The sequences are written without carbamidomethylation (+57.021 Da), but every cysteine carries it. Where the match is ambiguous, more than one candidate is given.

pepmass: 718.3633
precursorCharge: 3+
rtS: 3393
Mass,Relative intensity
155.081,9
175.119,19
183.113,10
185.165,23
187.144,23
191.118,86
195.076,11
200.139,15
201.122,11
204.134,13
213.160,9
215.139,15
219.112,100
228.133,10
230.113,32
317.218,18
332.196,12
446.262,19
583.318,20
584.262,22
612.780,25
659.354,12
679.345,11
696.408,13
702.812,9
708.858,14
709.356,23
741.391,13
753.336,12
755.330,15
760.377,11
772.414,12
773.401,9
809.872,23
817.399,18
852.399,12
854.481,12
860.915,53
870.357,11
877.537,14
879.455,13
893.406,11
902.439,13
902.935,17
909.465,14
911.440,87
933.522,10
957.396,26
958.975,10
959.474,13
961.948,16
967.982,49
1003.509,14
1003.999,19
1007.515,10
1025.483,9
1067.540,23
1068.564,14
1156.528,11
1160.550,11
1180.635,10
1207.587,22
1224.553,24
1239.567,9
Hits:
1) FALTSNSDHINQELHELGK	90%
Mods: none
Explained intensity: 55%
Bond coverage: 14 of 18
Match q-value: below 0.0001
Measured neutral mass: 2152.068 Da
Fragment matches: 187.144 -> int LT-CO, 191.118 -> a2, 200.139 -> int IN-CO, 204.134 -> y2, 215.139 -> int LT, 219.112 -> b2, 228.133 -> int IN, 317.218 -> y3, 332.196 -> b3, 446.262 -> y4, 583.318 -> y5, 659.354 -> y11++, 696.408 -> y6, 760.377 -> y13++, 817.399 -> y14++, 852.399 -> y15-NH3++, 860.915 -> y15++, 902.439 -> y16-H2O++, 902.935 -> y16-NH3++, 911.440 -> y16++, 958.975 -> y17-H2O++, 959.474 -> y17-NH3++, 967.982 -> y17++, 1003.509 -> y18++, 1067.540 -> y9, 1180.635 -> y10

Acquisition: The specimen is from Nasonia vitripennis. Digestion was done with trypsin. These spectra were measured on Q Exactive HF.